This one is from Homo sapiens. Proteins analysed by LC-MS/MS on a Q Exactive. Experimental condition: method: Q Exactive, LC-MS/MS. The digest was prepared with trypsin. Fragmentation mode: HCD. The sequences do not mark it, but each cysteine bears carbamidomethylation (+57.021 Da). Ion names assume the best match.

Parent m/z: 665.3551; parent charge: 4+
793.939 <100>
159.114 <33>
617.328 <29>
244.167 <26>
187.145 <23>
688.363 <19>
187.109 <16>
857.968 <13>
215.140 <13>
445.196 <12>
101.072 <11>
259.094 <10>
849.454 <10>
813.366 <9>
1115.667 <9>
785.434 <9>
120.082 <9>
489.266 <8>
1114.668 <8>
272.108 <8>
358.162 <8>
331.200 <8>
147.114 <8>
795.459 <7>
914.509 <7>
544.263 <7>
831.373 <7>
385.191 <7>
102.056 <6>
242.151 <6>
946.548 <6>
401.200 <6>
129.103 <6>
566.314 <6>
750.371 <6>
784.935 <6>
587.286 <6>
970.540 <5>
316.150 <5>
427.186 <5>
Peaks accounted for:
| m/z | ion |
|---|---|
| 147.11 | y1 +K |
| 244.17 | y2 +P |
| 331.20 | y3 +S |
| 489.27 | y5 +SA |
| 617.33 | y7 +GA |
| 688.36 | y8 +A |
| 793.94 | y17++ |
| 857.97 | y18++ +Q |
| 914.51 | y19++ +I |
| 187.11 | b2 +SV |
| 316.15 | b3 +E |
| 445.20 | b4 +E |
| 544.26 | b5 +V |
| 831.37 | b8 +ASE |
| 129.10 | y1-H2O |
| 784.94 | y17-H2O++ |
| 785.43 | y17-NH3++ |
| 849.45 | y18-NH3++ |
| 427.19 | b4-H2O |
| 813.37 | b8-H2O |
| 159.11 | a2 |
| 242.15 | int IQ |
| 259.09 | int EE |
| 358.16 | int VEE |
| 101.07 | imm. Q |
| 102.06 | imm. E |
| 120.08 | imm. F |
Suggested sequence: SVEEVASEIQPFLRGAGSIAGASASPK
Assignment confidence: 0.99
Not ruled out: nothing close
Molecular formula: C115H188N32O40 | Theoretical neutral mass: 2657.3661 Da | Mass error: +9.5 ppm | Matched intensity: 78% | Bonds covered: 13 of 26 | Neutral mass: 2657.391 Da